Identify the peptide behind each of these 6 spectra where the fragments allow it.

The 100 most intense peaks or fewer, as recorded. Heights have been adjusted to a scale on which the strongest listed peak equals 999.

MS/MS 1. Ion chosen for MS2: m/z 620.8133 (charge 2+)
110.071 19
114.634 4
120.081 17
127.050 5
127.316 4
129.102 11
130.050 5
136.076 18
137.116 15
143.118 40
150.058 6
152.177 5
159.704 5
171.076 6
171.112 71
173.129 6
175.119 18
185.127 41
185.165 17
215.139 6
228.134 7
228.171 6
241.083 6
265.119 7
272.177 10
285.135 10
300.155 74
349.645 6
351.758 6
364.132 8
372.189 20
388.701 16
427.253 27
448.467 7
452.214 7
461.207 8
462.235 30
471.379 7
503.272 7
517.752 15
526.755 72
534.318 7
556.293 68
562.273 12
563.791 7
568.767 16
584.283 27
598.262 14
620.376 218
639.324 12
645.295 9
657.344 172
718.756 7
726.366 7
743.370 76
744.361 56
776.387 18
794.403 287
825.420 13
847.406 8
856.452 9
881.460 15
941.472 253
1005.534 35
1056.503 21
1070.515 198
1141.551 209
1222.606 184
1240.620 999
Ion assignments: 110.071 imm. H | 120.081 imm. F | 143.118 a(2) | 171.112 b(2) | 185.127 y(1) | 285.135 internal FH | 300.155 b(3) | 388.701 y(6)-H2O^2+ | 427.253 y(3) | 462.235 y(7)-H2O^2+ | 526.755 y(8)-H2O^2+ | 556.293 y(4) | 562.273 y(9)-H2O^2+ | 584.283 b(5) | 657.344 y(5) | 776.387 y(6)-H2O | 794.403 y(6) | 941.472 y(7) | 1056.503 b(9) | 1070.515 y(8) | 1141.551 y(9) | 1240.620 precursor
Possible sequences:
  VAEFHTELER[Label:13C(6)15N(4)] (99%)
Modifications: a heavy SILAC label on R10
Molecular formula: C48[13C]6H83N11[15N]4O18
Backbone bonds with an ion: 8 of 9
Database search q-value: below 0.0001

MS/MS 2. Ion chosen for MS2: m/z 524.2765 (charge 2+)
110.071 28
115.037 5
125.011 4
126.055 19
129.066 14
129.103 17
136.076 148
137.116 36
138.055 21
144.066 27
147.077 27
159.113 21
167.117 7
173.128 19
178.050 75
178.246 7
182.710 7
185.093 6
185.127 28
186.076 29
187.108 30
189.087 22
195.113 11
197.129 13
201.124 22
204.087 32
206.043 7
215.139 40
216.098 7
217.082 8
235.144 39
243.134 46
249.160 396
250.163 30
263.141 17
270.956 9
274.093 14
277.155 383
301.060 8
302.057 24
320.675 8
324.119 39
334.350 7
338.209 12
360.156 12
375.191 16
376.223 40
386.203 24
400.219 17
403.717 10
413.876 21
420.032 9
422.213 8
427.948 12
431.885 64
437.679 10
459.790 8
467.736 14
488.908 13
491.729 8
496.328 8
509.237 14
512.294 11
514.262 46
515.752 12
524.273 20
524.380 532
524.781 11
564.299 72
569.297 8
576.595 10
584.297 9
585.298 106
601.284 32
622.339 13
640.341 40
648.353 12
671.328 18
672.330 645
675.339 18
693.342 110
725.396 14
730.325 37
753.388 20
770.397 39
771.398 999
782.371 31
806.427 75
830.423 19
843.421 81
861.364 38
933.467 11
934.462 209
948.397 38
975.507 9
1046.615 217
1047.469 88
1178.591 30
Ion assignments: 129.066 internal GA | 136.076 imm. Y | 159.113 internal VS-CO | 167.117 y(1)-H2O | 185.127 y(1) | 187.108 internal VS | 216.098 internal SGA | 235.144 internal YV-CO | 249.160 a(2) | 250.163 a(2) isotope | 263.141 internal YV | 277.155 b(2) | 376.223 b(3) | 386.203 y(8)^2+ | 400.219 y(4) | 467.736 y(9)^2+ | 514.262 y(5) | 524.273 precursor^2+ | 585.298 y(6) | 672.330 y(7) | 753.388 y(8)-H2O | 771.398 y(8) | 934.462 y(9)
Possible sequences:
  IYVSANSGAR[Label:13C(6)15N(4)] (99%)
Modifications: a heavy SILAC label on R10
Molecular formula: C38[13C]6H72N10[15N]4O15
Backbone bonds with an ion: 7 of 9
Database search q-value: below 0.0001

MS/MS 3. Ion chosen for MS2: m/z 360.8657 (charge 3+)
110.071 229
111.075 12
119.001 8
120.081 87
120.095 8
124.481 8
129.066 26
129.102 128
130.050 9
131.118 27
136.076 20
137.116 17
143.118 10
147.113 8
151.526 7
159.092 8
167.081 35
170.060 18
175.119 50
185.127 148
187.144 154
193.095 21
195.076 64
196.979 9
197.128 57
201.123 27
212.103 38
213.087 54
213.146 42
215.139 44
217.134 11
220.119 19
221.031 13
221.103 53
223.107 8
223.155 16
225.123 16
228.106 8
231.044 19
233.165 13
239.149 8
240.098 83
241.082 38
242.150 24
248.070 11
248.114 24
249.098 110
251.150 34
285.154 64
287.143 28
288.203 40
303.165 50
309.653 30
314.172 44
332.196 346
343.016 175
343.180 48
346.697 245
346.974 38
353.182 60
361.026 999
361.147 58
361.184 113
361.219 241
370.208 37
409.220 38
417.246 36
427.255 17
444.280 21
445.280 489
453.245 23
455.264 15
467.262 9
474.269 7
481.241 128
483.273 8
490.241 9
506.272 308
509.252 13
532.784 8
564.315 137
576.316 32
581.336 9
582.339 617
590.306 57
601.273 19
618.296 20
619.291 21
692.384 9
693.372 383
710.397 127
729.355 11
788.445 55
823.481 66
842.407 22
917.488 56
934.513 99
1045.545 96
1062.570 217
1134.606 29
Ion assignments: 110.071 imm. H | 111.075 imm. H isotope | 120.081 imm. F | 185.127 y(1) | 223.155 internal HL-CO | 240.098 b(2)-H2O | 241.082 b(2)-NH3 | 242.150 internal IQ | 251.150 internal HL | 309.653 b(5)-H2O^2+ | 332.196 y(2) | 353.182 b(3)-H2O | 445.280 y(3) | 481.241 b(4)-H2O | 582.339 y(4) | 618.296 b(5)-H2O | 693.372 y(5)-NH3 | 710.397 y(5) | 823.481 y(6) | 934.513 y(7)-H2O
Possible sequences:
  QEIQHLFR[Label:13C(6)15N(4)] (99%)
Modifications: a heavy SILAC label on R8
Molecular formula: C42[13C]6H75N11[15N]4O13
Backbone bonds with an ion: 6 of 7
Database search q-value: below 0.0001

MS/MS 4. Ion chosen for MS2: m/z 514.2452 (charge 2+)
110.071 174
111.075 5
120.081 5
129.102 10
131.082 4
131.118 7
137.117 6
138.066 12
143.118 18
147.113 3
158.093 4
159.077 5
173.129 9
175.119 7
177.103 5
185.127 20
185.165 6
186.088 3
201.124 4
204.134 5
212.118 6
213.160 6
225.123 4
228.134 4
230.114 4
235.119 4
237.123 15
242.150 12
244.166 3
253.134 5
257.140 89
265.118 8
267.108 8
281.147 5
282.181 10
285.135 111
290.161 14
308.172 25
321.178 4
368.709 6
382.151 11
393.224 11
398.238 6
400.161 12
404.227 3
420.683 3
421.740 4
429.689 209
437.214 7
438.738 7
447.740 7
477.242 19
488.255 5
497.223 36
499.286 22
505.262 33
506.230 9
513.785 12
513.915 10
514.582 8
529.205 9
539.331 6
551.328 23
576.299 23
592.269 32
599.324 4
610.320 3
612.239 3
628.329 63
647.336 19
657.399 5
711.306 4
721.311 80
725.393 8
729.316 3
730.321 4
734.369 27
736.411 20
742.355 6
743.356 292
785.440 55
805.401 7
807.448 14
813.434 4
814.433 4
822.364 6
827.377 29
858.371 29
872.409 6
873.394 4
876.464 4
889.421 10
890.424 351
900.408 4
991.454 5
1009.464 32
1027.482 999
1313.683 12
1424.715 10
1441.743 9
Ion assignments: 110.071 imm. H | 111.075 imm. H isotope | 120.081 imm. F | 185.127 y(1) | 257.140 a(2) | 285.135 b(2) | 382.151 b(3)-H2O | 398.238 y(3) | 400.161 b(3) | 499.286 y(4) | 529.205 b(4) | 610.320 y(5)-H2O | 612.239 b(5)-H2O | 628.329 y(5) | 711.306 b(6)-H2O | 729.316 b(6) | 743.356 y(6) | 872.409 y(7)-H2O | 873.394 y(7)-NH3 | 890.424 y(7) | 1027.482 precursor
Possible sequences:
  HFDETVNR[Label:13C(6)15N(4)] (99%)
Modifications: a heavy SILAC label on R8
Molecular formula: C37[13C]6H64N10[15N]4O15
Backbone bonds with an ion: 7 of 7
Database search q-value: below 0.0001

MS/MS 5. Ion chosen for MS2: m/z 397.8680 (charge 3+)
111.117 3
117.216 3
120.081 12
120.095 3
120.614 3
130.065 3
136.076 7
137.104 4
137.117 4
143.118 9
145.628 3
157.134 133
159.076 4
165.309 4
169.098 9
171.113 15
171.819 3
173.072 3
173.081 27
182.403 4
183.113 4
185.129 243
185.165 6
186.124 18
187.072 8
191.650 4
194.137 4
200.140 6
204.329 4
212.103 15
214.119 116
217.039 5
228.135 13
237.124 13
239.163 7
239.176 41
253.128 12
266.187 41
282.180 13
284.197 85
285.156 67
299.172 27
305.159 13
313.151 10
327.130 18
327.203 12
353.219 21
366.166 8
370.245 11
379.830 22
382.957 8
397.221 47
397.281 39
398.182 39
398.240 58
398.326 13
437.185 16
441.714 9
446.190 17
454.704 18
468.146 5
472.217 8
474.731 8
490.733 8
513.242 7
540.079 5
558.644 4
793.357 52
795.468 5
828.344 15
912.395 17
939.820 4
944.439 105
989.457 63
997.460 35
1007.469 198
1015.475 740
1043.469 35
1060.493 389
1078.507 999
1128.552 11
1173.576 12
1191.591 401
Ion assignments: -
Possible sequences: no reliable match

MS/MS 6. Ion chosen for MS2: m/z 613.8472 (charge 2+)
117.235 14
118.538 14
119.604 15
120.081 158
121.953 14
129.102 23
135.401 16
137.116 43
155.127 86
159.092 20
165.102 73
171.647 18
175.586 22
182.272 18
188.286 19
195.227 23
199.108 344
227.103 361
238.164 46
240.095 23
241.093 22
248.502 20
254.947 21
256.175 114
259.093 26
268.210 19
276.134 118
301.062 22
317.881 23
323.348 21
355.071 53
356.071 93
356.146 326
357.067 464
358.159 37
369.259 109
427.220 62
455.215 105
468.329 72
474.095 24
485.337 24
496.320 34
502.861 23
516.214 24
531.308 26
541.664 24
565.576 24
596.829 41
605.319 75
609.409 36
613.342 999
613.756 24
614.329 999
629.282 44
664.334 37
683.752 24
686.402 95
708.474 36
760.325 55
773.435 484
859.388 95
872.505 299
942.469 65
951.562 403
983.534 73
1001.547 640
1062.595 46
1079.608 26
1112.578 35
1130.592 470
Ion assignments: 120.081 imm. F | 137.116 y(1)-H2O | 155.127 y(1) | 268.210 y(2) | 276.134 b(2) | 496.320 y(4) | 531.308 y(9)-H2O^2+ | 609.409 y(5) | 708.474 y(6) | 942.469 b(8)-NH3 | 951.562 y(8) | 1062.595 y(9)-NH3 | 1079.608 y(9)
Possible sequences:
  FQDQVLDLLK[Label:13C(6)15N(2)] (99%)
Modifications: a heavy SILAC label on K10
Molecular formula: C50[13C]6H91N11[15N]2O17
Backbone bonds with an ion: 7 of 9
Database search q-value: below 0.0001

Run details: Sample origin: Homo sapiens. Sample conditions: strain: Jurkat T cells with heavy-labelled Raji B cells; material: PD-1-OST affinity-purified complexes from cell lysate; extract: Strep-Tactin affinity purification. Protein cleavage by trypsin. Instrument used: Orbitrap Fusion Lumos. Multiply charged fragments may be listed at their singly charged m/z, since the data were charge-deconvoluted.